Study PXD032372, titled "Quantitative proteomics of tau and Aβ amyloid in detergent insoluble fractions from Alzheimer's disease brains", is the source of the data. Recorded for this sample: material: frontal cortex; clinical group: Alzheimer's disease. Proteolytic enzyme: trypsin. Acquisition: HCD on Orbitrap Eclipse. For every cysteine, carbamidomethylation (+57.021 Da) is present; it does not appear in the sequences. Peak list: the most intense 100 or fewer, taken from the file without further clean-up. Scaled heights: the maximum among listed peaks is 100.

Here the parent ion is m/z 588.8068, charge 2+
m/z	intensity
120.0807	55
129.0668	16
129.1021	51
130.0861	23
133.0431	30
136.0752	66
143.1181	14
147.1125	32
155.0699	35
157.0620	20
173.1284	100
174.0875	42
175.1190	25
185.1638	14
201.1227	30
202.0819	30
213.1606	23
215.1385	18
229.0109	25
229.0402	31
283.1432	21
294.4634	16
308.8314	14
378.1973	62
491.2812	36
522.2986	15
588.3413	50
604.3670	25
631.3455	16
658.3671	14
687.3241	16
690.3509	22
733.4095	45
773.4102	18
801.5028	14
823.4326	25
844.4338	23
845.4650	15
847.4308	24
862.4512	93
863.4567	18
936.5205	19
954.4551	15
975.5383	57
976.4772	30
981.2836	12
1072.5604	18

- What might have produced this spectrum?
    NSLEELISGSK [99%]

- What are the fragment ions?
  y8 862.45 | y4 378.20 | y9 975.54 | y1-H2O 129.10 | y7 733.41 | a2 174.09 | y5 491.28 | y1 147.11 | b2 202.08 | y6 604.37 | y1-NH3 130.09 | y8-H2O 844.43 | y8 13C 863.46

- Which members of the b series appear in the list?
  b2.